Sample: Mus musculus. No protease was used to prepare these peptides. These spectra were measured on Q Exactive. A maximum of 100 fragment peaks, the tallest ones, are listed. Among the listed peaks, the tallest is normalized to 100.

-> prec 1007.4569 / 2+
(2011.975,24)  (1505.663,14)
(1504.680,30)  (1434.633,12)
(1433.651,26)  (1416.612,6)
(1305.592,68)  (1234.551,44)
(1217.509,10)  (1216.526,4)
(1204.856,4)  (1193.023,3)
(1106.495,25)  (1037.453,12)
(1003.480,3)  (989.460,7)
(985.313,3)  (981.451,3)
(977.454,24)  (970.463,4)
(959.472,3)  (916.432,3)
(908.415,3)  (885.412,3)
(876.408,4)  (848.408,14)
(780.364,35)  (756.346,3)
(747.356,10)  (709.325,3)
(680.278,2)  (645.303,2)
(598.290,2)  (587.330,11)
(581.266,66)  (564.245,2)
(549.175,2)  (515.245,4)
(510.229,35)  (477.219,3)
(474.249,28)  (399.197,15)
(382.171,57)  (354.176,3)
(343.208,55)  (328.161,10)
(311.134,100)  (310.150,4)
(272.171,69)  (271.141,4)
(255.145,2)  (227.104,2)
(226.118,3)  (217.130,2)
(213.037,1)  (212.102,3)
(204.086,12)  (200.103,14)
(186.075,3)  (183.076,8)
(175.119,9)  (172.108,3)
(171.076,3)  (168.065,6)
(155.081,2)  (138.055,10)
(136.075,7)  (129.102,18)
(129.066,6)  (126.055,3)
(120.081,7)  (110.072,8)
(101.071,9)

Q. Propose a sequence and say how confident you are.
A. [Gln->pyro-Glu]-QAQAQAQAQEETC[Carbamidomethyl]IMAPR, very strong

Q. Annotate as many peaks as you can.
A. y1+ = 175.119 | y2+ = 272.171 | y3+ = 343.208 | y4+ = 474.249 | y5+ = 587.330 | y6+ = 747.356 | y7+ = 848.408 | y8+ = 977.454 | y9+ = 1106.495 | y10+ = 1234.551 | y11+ = 1305.592 | y12+ = 1433.651 | y13+ = 1504.680 | b2+ = 183.076 | b3+ = 311.134 | b4+ = 382.171 | b5+ = 510.229 | b6+ = 581.266 | b7+ = 709.325 | b8+ = 780.364 | b9+ = 908.415 | b10+ = 1037.453 | y2-NH3+ = 255.145 | y12-NH3+ = 1416.612 | b6-NH3+ = 564.245 | a2+ = 155.081 | a4+ = 354.176 | internal AQ-CO = 172.108 | internal AQ = 200.103 | internal AQA = 271.141 | internal QAQ = 328.161 | internal AQAQ = 399.197 | imm(Q) = 101.071

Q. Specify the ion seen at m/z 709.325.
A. The annotation at m/z 709.325 is b7+, which stands for the first 7 residues (QAQAQAQ), charge 1+.

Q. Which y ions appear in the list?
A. y1, y2, y3, y4, y5, y6, y7, y8, y9, y10, y11, y12 and y13.

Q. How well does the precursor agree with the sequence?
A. We calculate m/z 1007.4595, so the error is -2.6 ppm.

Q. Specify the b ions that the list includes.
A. b2, b3, b4, b5, b6, b7, b8, b9 and b10.